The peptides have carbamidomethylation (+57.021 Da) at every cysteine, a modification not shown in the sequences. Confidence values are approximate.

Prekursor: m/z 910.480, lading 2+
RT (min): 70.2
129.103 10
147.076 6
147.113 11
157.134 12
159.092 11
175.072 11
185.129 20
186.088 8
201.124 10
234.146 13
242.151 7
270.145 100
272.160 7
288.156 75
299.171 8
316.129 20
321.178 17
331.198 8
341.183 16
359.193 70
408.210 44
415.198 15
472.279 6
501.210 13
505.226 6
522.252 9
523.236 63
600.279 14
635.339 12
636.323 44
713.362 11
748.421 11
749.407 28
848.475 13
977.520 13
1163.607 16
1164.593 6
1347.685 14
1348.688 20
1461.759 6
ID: SSLAIGQWEVILN(deam)SSSK
ID confidence: confident, 98%
Molecular formula: C80H130N20O28 | Matched intensity: 90% | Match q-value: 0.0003 | Source protein: Flagellar filament outer layer protein (flaA, A0A0B7GZY3) | Residues: 72-88 | Neutral mass: 1818.945 Da | Order not shown by the fragments: G6-Q7
Matched peaks:
mz,ion
147.113,y(1)
234.146,y(2)
321.178,y(3)
408.210,y(4)
523.236,y(5)
636.323,y(6)
749.407,y(7)
848.475,y(8)
977.520,y(9)
1163.607,y(10)
1348.688,y(12)
1461.759,y(13)
175.072,b(2)
288.156,b(3)
359.193,b(4)
472.279,b(5)
129.103,y(1)-18
505.226,y(5)-18
270.145,b(3)-18
341.183,b(4)-18
147.076,a(2)
331.198,a(4)
157.134,int(LA-28)
185.129,int(LA)
186.088,int(GQ)
201.124,int(SL)
242.151,int(AIG)
272.160,int(SLA)
299.171,int(IGQ)
316.129,int(WE)
415.198,int(WEV)
501.210,int(GQWE)
159.092,immonium W

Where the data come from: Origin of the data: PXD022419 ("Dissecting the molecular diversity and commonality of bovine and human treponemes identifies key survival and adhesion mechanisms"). Experimental condition: material: cell pellet. Digestion of the proteins employed trypsin. Run on Q Exactive.